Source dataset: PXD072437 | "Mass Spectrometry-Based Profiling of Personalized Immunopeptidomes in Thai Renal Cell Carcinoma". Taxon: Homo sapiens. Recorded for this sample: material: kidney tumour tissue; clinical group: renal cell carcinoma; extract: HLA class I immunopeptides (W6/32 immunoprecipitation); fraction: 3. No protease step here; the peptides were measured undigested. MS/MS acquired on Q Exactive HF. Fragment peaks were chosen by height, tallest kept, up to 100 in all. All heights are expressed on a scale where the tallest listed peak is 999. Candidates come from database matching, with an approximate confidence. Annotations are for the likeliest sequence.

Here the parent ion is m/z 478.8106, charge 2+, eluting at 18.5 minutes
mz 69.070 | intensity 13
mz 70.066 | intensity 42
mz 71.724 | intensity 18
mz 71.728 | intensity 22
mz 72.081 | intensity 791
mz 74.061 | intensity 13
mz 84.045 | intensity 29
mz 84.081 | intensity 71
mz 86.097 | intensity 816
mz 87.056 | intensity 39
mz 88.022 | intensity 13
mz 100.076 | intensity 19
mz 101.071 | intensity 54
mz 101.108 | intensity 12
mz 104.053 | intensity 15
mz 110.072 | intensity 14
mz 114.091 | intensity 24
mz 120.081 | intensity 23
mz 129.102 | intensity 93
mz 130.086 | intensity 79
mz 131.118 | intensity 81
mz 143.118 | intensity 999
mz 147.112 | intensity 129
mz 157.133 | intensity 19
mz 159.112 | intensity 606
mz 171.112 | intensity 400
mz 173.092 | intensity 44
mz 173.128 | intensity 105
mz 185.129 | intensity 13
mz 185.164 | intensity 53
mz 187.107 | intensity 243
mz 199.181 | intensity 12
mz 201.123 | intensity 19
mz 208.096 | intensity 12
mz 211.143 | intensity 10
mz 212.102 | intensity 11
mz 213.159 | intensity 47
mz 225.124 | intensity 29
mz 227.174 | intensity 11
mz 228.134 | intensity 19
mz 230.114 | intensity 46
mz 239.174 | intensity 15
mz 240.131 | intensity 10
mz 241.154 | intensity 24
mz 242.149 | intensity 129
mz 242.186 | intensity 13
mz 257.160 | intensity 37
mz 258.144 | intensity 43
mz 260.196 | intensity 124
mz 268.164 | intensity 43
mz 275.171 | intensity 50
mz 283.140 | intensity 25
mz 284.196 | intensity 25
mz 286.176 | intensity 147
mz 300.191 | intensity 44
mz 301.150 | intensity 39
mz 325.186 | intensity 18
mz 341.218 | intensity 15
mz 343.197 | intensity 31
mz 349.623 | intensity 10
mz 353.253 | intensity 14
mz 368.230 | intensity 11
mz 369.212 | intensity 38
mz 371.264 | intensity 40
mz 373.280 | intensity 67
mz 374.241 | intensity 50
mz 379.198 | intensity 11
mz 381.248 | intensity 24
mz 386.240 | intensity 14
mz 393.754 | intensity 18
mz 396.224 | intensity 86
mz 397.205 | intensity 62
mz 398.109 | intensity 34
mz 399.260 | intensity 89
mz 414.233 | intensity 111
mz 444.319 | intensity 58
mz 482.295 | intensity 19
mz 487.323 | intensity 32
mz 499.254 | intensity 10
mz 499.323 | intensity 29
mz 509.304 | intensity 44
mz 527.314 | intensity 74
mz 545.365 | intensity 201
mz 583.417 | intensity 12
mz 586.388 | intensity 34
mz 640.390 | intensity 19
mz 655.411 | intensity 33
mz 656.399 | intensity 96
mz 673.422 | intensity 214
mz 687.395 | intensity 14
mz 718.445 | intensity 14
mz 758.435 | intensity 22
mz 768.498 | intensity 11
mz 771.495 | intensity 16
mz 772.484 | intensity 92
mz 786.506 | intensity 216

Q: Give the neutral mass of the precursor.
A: Mass (neutral) 955.607 Da, computed as (m/z − 1.00728) × 2.

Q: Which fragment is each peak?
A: 147.112 -> y1 +K, 275.171 -> y2 +Q, 374.241 -> y3 +V, 586.388 -> y5 +LV, 673.422 -> y6 +S, 786.506 -> y7 +I, 393.754 -> y7++, 171.112 -> b2 +GL, 284.196 -> b3 +I, 129.102 -> y1-H2O, 130.086 -> y1-NH3, 257.160 -> y2-H2O, 258.144 -> y2-NH3, 655.411 -> y6-H2O, 656.399 -> y6-NH3, 768.498 -> y7-H2O, 143.118 -> a2, 173.128 -> internal-IS-CO, 185.164 -> internal-LV-CO, 199.181 -> internal-LI-CO, 201.123 -> internal-IS, 213.159 -> internal-LV, 227.174 -> internal-LI, 228.134 -> internal-VQ, 300.191 -> internal-SLV, 399.260 -> internal-SLVV, 72.081 -> imm V, 84.045 -> imm Q-NH3, 84.081 -> imm K-NH3, 86.097 -> imm L/I, 101.071 -> imm Q, 101.108 -> imm K

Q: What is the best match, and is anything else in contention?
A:
#1 GLISLVVQK - 98%

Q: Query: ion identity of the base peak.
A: m/z 143.118 corresponds to a2, i.e. the first 2 residues (GL), charge 1+, minus CO.

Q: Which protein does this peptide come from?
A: Pyruvate kinase PKLR (PKLR, P30613), residues 222 to 230.

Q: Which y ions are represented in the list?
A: y1, y2, y3, y5, y6 and y7.